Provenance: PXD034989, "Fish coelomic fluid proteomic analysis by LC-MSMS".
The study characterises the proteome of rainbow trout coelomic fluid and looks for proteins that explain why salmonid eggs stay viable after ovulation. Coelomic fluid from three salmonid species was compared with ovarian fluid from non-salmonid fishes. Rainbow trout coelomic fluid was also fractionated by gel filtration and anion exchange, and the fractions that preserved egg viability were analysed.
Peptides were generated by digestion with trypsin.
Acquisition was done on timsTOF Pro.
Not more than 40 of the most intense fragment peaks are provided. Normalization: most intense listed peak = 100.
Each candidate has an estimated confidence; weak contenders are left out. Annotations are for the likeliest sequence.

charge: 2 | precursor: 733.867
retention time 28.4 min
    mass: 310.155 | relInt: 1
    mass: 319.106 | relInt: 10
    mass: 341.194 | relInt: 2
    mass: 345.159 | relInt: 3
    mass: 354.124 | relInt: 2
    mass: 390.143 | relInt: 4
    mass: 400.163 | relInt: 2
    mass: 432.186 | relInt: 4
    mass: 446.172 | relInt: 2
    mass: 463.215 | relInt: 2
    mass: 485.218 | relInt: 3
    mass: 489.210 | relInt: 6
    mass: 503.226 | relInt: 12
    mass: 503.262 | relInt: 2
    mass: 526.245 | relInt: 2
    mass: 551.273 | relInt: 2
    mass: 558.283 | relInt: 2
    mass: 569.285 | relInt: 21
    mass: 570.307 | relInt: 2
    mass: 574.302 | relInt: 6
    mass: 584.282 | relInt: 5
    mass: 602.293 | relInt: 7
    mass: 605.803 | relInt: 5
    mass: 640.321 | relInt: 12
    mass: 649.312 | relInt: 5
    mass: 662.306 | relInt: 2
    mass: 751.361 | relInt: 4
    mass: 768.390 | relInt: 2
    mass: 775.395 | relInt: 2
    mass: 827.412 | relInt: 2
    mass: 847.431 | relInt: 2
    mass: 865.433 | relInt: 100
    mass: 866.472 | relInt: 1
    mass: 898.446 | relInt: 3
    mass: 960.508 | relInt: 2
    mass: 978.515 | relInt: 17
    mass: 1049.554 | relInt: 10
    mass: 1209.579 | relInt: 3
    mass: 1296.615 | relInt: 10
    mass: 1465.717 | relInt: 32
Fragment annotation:
341.194	y3 +HGK
569.285	y5 +PM
640.321	y6 +A
768.390	y7 +Q
865.433	y8 +P
978.515	y9 +L
1049.554	y10 +A
1209.579	y11 +C(cam)
1296.615	y12 +S
489.210	b5
602.293	b6 +L
827.412	b8 +PQ
898.446	b9 +A
751.361	y7-NH3
400.163	b4-H2O
584.282	b6-H2O
574.302	a6
319.106	int. SC(cam)A
345.159	int. C(cam)AL
662.306	int. PQAPMH
First choice: AVSC(cam)ALPQAPMHGK - 0.99
Modified residues: carbamidomethylation on C4
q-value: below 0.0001
Order taken from the database: A1-V2, P10-M11, H12-K14